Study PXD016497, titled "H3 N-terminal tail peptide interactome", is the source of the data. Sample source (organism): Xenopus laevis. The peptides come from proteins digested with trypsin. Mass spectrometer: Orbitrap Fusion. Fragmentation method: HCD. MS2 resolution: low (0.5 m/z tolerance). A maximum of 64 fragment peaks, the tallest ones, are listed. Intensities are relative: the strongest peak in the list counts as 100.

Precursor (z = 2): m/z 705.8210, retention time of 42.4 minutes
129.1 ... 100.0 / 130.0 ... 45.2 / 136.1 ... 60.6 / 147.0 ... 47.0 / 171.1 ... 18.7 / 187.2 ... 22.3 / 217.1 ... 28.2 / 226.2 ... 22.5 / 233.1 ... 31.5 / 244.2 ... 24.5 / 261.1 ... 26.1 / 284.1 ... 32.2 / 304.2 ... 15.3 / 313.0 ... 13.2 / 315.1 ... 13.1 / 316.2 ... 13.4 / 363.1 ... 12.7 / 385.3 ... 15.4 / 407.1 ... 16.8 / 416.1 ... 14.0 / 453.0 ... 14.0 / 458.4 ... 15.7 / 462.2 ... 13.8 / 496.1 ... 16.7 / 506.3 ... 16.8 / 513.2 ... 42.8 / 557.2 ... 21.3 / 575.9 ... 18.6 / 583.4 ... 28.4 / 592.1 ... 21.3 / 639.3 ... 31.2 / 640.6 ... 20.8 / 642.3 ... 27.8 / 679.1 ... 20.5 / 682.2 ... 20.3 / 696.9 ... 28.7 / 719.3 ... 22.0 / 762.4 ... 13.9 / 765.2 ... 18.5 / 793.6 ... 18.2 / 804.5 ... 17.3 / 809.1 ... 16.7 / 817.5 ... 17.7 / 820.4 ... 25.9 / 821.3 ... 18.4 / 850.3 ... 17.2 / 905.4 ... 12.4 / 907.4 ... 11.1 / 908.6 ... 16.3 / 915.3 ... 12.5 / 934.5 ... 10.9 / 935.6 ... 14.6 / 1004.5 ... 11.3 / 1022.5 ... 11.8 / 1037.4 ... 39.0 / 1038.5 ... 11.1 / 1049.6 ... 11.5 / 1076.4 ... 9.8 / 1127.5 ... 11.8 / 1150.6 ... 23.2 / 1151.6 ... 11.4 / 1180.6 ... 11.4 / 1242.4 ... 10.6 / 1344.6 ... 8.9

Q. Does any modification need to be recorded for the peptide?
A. Nope.

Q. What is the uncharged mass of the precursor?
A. The neutral mass is 1409.627 Da, from (m/z − 1.00728) × 2.

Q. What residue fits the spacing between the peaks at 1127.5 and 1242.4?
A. They sit 114.9 apart, and that matches aspartate (D) (residue mass 115.0).

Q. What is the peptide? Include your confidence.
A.
  PADYNGTWVMEK: almost certain, 99%

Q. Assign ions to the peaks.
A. 147.0 = y1, 407.1 = y3, 506.3 = y4, 793.6 = y6, 850.3 = y7, 1127.5 = y9, 1242.4 = y10, 284.1 = b3, 719.3 = b7, 905.4 = b8, 1004.5 = b9, 129.1 = y1-H2O, 696.9 = p-H2O^2, 136.1 = imm Y

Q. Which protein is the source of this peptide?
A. Retinol-binding protein 2 (rbp2.L, A0A1L8GBG1), residues 2 to 13 (other genes whose proteins hold it: 1).